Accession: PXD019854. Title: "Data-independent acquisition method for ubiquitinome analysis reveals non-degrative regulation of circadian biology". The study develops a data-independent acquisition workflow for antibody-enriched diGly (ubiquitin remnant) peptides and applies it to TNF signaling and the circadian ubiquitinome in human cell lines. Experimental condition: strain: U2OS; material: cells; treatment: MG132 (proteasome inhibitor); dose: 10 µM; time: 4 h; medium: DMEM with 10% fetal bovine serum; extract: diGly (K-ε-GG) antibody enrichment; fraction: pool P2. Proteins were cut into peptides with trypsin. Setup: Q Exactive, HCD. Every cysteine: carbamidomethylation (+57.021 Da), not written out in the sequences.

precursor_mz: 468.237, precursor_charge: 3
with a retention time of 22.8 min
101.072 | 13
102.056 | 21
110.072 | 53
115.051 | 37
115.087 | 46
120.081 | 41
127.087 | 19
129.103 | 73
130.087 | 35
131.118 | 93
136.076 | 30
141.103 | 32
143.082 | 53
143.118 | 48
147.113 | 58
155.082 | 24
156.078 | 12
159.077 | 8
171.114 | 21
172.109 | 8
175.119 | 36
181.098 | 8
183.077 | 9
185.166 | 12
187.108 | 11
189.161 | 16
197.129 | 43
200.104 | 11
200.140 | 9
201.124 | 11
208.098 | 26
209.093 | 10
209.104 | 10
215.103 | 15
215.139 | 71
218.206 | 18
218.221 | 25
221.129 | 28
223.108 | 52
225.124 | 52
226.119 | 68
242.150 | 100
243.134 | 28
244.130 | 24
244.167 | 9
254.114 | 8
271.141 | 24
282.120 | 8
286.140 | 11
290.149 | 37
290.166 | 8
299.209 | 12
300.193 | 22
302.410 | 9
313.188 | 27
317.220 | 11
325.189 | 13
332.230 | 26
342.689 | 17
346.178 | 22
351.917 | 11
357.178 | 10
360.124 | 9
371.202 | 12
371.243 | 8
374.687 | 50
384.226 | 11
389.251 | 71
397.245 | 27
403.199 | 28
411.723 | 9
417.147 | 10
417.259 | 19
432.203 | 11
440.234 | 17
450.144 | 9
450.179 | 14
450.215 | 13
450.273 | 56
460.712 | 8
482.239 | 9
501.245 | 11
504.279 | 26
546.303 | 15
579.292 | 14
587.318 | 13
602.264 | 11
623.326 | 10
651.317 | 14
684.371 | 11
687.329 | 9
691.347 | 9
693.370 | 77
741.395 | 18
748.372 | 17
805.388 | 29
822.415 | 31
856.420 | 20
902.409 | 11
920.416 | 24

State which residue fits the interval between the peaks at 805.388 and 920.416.
Taking the difference yields 115.028, in agreement with aspartate (D), residue mass 115.027.

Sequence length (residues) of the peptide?
It has 12 residues.

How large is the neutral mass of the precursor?
1401.689 Da, found by subtracting 1.00728 from the m/z and multiplying the difference by 3.

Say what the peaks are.
101.072 [imm Q], 129.103 [y1-H2O], 130.087 [y1-NH3], 147.113 [y1], 225.124 [b2-NH3], 242.150 [b2], 244.130 [y3-NH3 2+], 271.141 [internal QAA], 286.140 [internal AVD], 313.188 [b3], 342.689 [y5-CH4SO 2+], 357.178 [internal AAVD], 360.124 [internal PM(ox)D], 371.202 [y6-CH4SO 2+], 371.243 [y2-H2O], 374.687 [y5 2+], 384.226 [b4], 389.251 [y2], 403.199 [y6 2+], 417.147 [internal DGPM(ox)], 460.712 [y7 2+], 501.245 [y8-H2O 2+], 504.279 [y3], 587.318 [y4-CH4SO], 602.264 [internal PM(ox)DK(gg)], 651.317 [y4], 684.371 [y5-CH4SO], 741.395 [y6-CH4SO], 748.372 [y5], 805.388 [y6], 856.420 [y7-CH4SO], 902.409 [y7-H2O], 920.416 [y7]

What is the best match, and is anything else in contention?
LQAAVDGPM(ox)DK(gg)K (very high, 99%)

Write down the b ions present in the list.
b2, b3 and b4.